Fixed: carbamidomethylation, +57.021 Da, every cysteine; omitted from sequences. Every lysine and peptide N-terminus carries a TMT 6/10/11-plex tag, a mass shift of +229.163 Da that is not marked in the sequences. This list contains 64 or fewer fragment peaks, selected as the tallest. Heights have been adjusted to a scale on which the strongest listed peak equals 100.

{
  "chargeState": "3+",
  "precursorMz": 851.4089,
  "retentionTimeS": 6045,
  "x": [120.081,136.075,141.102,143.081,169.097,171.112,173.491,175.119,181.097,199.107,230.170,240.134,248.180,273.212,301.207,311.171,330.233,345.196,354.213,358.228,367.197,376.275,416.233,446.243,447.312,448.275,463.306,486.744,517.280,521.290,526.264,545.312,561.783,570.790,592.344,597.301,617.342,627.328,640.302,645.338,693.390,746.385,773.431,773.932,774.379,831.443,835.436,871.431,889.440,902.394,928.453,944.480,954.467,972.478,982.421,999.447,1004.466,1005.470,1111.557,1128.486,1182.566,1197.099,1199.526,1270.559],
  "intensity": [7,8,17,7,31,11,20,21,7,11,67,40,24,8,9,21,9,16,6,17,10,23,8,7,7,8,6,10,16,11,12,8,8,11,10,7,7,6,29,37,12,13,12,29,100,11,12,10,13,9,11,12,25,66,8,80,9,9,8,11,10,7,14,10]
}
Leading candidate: DATQEPTPAAAAAEPFDNSTYR
Conf.: 0.99
Molecular formula: C107[13C]4H167N28[15N]O40
Mass error: +0.7 ppm
Bond coverage: 15 of 21
Neutral mass: 2551.205 Da
Order not shown by the fragments: P8-A11, F16-D17, S19-Y21
Peak assignments:
y1 +R	175.119
y4 +STY	526.264
y5 +N	640.302
y7 +FD	902.394
y8 +P	999.447
y9 +E	1128.486
y10 +A	1199.526
y11 +A	1270.559
b1 +D	345.196
b2 +A	416.233
b3 +T	517.280
b4 +Q	645.338
b5 +E	774.379
b6 +P	871.431
b7 +T	972.478
y8-NH3	982.421
b4-H2O	627.328
b7-H2O	954.467
a4	617.342
a5	746.385
a7	944.480
PA-CO internal	141.102
AA internal	143.081
PA internal	169.097
PT-CO internal	171.112
PT-H2O internal	181.097
PT internal	199.107
PAA internal	240.134
PAAA internal	311.171
PTPA internal	367.197
Imm-F	120.081
Imm-Y	136.075
tag ion	230.170

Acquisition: The analysed material came from Sus scrofa domesticus. Sample details: strain: Large White; material: myocardial tissue. The protein sample was treated with trypsin for digestion. Fragmentation: HCD; instrument: Orbitrap Fusion.